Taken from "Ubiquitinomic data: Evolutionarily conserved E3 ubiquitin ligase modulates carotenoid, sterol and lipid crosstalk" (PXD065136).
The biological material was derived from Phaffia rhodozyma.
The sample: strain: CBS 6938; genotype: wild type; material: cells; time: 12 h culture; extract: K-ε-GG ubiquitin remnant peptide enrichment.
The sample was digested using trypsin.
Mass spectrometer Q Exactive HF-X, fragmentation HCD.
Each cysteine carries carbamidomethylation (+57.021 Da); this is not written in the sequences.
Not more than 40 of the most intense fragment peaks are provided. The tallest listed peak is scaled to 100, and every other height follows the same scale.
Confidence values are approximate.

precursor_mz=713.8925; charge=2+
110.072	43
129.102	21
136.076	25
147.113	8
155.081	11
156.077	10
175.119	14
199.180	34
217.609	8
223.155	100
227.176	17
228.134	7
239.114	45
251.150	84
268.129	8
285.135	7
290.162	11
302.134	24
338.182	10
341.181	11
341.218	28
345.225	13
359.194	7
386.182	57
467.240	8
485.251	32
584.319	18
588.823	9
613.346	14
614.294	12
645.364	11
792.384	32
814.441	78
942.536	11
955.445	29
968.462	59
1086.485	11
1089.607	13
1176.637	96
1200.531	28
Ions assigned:
  175.119 y1 +R
  345.225 y3 +GI
  814.441 y8
  942.536 y9 +K
  1089.607 y10 +F
  1176.637 y11 +S
  588.823 y11++
  645.364 y12++ +I
  251.150 b2 +HI
  338.182 b3 +S
  485.251 b4 +F
  613.346 b5 +K
  467.240 b4-H2O
  223.155 a2
  155.081 int. PG
  341.181 int. PGSV
  110.072 imm. H
Peptide call: HISFKPGSVEGIR
Reliability: 99%
Modifications: none
Monoisotopic mass: 1425.7728 Da
Matched intensity: 52%
Backbone bonds with an ion: 7 of 12
Protein match: Fatty acid synthase complex subunit beta (A0A0F7SU12)
Location: 732-744
Taxon: Phaffia rhodozyma
Neutral mass: 1425.770 Da